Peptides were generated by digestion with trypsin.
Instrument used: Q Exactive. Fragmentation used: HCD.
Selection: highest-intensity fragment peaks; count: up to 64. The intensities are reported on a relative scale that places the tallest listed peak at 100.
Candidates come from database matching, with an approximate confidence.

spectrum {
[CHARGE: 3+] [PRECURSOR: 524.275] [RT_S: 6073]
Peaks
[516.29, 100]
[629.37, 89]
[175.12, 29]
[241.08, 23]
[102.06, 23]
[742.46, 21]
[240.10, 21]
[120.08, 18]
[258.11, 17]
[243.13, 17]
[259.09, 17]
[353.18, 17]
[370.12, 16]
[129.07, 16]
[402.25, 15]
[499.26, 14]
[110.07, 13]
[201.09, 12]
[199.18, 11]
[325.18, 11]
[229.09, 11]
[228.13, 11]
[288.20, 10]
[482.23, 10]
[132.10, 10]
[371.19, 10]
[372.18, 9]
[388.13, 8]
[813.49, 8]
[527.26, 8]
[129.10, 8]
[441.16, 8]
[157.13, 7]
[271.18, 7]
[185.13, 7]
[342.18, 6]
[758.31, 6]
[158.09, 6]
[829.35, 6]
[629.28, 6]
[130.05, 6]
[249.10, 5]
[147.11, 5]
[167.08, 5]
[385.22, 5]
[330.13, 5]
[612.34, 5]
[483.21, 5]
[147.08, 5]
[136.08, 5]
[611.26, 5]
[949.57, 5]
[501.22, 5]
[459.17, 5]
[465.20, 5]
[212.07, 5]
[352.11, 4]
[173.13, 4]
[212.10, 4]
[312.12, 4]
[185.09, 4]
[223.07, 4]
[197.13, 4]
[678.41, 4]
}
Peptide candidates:
1. EQIEEEALINNLR (almost certain)
Mods: none
Elemental formula: C66H111N19O25
Calculated monoisotopic mass: 1569.7999 Da
Matched intensity: 77%
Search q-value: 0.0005
Stretches of unproven order: E1-Q2
Fragment annotation:
m/z 102.06: a_1
m/z 157.13: AL-CO internal
m/z 158.09: y_1-NH3
m/z 175.12: y_1
m/z 185.13: AL internal
m/z 201.09: EA internal
m/z 228.13: IN internal
m/z 229.09: NN internal
m/z 240.10: b_2-H2O
m/z 241.08: b_2-NH3
m/z 243.13: IE internal
m/z 258.11: b_2
m/z 259.09: EE internal
m/z 271.18: y_2-NH3
m/z 288.20: y_2
m/z 312.12: EEA-H2O internal
m/z 330.13: EEA internal
m/z 342.18: INN internal
m/z 353.18: b_3-H2O
m/z 370.12: EEE-H2O internal
m/z 371.19: b_3
m/z 372.18: IEE internal
m/z 385.22: y_3-NH3
m/z 388.13: EEE internal
m/z 402.25: y_3
m/z 459.17: EEEA internal
m/z 482.23: b_4-H2O
m/z 483.21: b_4-NH3
m/z 499.26: y_4-NH3
m/z 501.22: IEEE internal
m/z 516.29: y_4
m/z 611.26: b_5-H2O
m/z 612.34: y_5-NH3
m/z 629.28: b_5
m/z 629.37: y_5
m/z 742.46: y_6
m/z 758.31: b_6
m/z 813.49: y_7
m/z 829.35: b_7